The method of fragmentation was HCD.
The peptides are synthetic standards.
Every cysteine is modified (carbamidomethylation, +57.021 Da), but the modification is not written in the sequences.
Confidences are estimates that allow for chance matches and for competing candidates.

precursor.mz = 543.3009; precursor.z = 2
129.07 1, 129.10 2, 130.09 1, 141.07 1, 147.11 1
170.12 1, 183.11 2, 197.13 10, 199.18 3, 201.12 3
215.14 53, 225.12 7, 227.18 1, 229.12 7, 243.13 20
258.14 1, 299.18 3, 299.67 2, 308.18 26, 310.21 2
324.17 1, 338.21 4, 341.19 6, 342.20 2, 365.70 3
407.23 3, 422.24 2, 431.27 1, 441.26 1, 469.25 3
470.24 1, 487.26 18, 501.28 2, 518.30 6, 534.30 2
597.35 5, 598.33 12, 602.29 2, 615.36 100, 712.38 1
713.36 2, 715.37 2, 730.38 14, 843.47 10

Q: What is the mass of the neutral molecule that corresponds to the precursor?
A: The value is 1084.587 Da, the product of (m/z − 1.00728) and 2.

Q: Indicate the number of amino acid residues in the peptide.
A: Its length is 9 residues.

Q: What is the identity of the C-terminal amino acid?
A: Lysine, written K.

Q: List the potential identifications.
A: ELLDPSRQK (prob. 99%)

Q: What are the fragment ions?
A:
y5: 615.36
a2: 215.14
y5 2+: 308.18
b2: 243.13
y6: 730.38
y5-NH3: 598.33
y7: 843.47
LD internal: 229.12
b2-H2O: 225.12
PSR internal: 341.19
y4: 518.30
y5-H2O: 597.35
b3-H2O: 338.21
y6 2+: 365.70
LD-CO internal: 201.12
y5-H2O 2+: 299.18
LL-CO internal: 199.18
PSRQ internal: 469.25
y5-NH3 2+: 299.67
LLD internal: 342.20
y7 2+: 422.24
y6-NH3: 713.36
y1-H2O: 129.10
precursor-H2O 2+: 534.30
y4-NH3: 501.28
y3: 431.27
LL internal: 227.18
y6-H2O: 712.38
y2-NH3: 258.14
y1: 147.11
y1-NH3: 130.09

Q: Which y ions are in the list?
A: y1, y3, y4, y5, y6 and y7.

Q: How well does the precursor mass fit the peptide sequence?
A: The calculated m/z comes out at 543.3011, for an error of -0.4 ppm.

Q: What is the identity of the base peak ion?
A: The ion y5 accounts for m/z 615.36: the last 5 residues (PSRQK), charge 1+.

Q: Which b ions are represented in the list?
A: b2.